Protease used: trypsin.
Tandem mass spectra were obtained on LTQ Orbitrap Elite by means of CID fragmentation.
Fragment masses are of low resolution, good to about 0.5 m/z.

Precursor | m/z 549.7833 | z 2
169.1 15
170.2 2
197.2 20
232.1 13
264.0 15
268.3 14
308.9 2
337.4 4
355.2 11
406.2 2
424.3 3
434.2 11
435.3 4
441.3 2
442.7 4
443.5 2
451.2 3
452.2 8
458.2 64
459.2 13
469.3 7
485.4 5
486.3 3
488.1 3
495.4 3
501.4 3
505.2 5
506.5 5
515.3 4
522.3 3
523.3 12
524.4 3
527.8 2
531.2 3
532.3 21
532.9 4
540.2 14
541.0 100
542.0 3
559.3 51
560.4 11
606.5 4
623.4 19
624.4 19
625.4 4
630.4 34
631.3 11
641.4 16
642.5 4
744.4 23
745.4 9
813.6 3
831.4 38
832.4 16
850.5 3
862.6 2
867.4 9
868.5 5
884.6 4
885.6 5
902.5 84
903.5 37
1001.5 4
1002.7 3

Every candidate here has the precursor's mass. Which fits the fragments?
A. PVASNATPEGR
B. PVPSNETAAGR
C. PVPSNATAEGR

PVASNATPEGR, labeled A. Per candidate, the matched b and y ions number 17 for A, 9 for B and 9 for C.

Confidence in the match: 0.99
Peak labels:
mz,ion
169.1,a2
197.2,b2
232.1,y2
268.3,b3
337.4,b4-H2O
355.2,b4
451.2,b5-H2O
452.2,b5-NH3
458.2,y4
459.2,y4 M+1
469.3,b5
501.4,y10++
522.3,b6-H2O
523.3,b6-NH3
524.4,b6-NH3 M+1
540.2,b6
541.0,parent-H2O++
559.3,y5
560.4,y5 M+1
623.4,b7-H2O
624.4,b7-NH3
625.4,b7-NH3 M+1
630.4,y6
631.3,y6 M+1
641.4,b7
642.5,b7 M+1
744.4,y7
745.4,y7 M+1
831.4,y8
832.4,y8 M+1
867.4,b9
868.5,b9 M+1
902.5,y9
903.5,y9 M+1
1001.5,y10
1002.7,y10 M+1